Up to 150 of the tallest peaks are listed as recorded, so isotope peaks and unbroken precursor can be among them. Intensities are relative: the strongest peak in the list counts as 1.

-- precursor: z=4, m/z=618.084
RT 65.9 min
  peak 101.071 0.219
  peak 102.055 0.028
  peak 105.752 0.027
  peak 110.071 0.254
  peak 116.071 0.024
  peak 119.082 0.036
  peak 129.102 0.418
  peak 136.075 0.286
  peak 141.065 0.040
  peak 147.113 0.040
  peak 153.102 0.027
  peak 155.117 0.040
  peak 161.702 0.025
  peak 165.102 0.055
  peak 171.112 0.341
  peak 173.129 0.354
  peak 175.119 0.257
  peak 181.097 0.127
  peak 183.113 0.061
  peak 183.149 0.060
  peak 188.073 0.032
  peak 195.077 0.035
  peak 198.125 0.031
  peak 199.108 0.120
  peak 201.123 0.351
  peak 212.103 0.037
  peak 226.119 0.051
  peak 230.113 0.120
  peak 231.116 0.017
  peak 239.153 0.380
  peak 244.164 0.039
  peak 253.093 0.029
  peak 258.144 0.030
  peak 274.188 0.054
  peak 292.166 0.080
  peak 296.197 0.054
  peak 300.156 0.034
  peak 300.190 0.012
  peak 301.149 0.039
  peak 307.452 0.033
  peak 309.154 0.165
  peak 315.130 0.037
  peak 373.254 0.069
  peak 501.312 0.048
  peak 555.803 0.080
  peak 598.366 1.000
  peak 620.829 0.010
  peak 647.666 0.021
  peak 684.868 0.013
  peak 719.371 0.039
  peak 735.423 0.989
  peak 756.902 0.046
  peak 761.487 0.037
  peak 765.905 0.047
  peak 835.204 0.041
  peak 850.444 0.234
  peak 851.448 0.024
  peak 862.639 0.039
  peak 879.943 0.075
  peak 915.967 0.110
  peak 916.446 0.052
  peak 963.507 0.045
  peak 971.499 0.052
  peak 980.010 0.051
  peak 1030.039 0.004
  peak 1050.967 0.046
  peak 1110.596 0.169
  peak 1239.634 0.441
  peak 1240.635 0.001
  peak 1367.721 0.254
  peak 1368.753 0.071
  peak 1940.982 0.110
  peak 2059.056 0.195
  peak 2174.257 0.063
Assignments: 175.119 is y1 | 274.188 is y2 | 373.254 is y3 | 501.312 is y4 | 598.366 is y5 | 735.423 is y6 | 850.444 is y7 | 1110.596 is y9 | 555.803 is y9^2 | 1239.634 is y10 | 1367.721 is y11 | 765.905 is y12^2 | 2059.056 is y17 | 1030.039 is y17^2 | 719.371 is y18^3 | 201.123 is b2 | 756.902 is y12-18^2 | 1940.982 is y16-17 | 183.113 is b2-18 | 296.197 is b3-18 | 173.129 is a2 | 171.112 is internal-PT-28 | 181.097 is internal-PT-18 | 199.108 is internal-PT | 212.103 is internal-TQ-18 | 226.119 is internal-PQ | 230.113 is internal-TQ | 253.093 is internal-DH | 258.144 is internal-KE | 292.166 is internal-YK | 300.156 is internal-ADL | 301.149 is internal-TQA | 315.130 is internal-QAD | 101.071 is immonium Q | 102.055 is immonium E | 110.071 is immonium H | 136.075 is immonium Y | 231.116 is internal-TQ M+1 | 851.448 is y7 M+1 | 1240.635 is y10 M+1
Sequences that fit: {"LSIPTQADLYKEFIDHPQVVR": "confident"}
Modifications: none
Elemental formula: C113H177N29O33
Share of listed intensity explained: 75%
Bond coverage: 14 of 20
Precursor neutral mass: 2468.307 Da
Order taken from the database: L1-S2, T5-L9, F13-I14

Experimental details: Recorded for this sample: material: cell pellet. Digested with trypsin. Spectra were acquired on Q Exactive.